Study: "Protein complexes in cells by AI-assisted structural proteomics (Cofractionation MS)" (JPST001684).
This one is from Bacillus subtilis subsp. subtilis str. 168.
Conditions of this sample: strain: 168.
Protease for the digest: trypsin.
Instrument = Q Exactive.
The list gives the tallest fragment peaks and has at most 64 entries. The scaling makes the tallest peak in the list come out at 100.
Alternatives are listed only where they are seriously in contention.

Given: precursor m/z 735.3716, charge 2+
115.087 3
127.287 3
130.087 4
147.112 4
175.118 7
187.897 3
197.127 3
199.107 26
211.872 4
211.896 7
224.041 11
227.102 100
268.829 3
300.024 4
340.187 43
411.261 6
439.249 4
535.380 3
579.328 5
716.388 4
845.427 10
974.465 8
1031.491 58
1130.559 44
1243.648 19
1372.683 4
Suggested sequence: PEIVGEEHYAVAR
Chance of being right: 99%
Could also be: none
Elemental formula: C65H100N18O21 | Calculated mass: 1468.7310 Da | Precursor error: -1.6 ppm | Source protein: ATP synthase subunit beta (atpD, P37809) | Location: 356-368 | Termini: one end was not made by the enzyme | Order not fixed by the main ion series: Y9-A12
Explained peaks: 175.118: y1; 199.107: a2; 227.102: b2; 340.187: b3; 411.261: a4; 439.249: b4; 579.328: y5; 716.388: y6; 845.427: y7; 974.465: y8; 1031.491: y9; 1130.559: y10; 1243.648: y11; 1372.683: y12